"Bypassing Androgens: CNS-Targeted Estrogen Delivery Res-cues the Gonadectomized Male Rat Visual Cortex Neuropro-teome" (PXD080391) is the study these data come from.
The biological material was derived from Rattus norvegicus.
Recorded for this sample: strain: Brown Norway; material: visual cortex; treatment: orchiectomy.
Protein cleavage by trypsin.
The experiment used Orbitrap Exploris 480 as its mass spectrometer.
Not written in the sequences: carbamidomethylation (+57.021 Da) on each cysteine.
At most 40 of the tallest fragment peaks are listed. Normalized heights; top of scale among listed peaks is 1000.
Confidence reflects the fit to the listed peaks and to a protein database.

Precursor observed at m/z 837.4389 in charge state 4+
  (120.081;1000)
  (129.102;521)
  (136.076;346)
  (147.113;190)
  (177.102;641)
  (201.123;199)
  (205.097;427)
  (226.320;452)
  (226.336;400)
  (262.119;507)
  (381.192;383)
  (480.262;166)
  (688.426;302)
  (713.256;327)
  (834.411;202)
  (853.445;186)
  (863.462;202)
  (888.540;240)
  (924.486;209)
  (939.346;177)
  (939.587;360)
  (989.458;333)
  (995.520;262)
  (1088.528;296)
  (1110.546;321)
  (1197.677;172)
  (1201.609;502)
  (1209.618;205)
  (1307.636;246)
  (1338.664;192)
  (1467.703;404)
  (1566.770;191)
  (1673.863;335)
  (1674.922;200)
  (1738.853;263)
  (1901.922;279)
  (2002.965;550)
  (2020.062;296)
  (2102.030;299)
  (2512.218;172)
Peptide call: ARLEALKTPGTWSHITEQIGM[Oxidation]FSFTGLNPK (confidence 60%)
Measured neutral mass: 3345.726 Da
Ion assignments: 147.113 [y1], 863.462 [y8], 2020.062 [b18], 129.102 [y1-H2O], 1566.770 [y14-H2O], 834.411 [y15-H2O^2+], 1338.664 [y24-NH3^2+], 1673.863 [prec^2+], 120.081 [imm(F)]
Further peaks fit a co-eluting peptide: GFGFVTYATVEEVDAAMNARPHK, 3+, precursor 837.41. Ions: 205.097 [b2], 262.119 [b3], 853.445 [y7], 924.486 [y8], 995.520 [y9], 1110.546 [y10], 1209.618 [y11], 1467.703 [y13], 1738.853 [y16], 1901.922 [y17], 2002.965 [y18], 2102.030 [y19]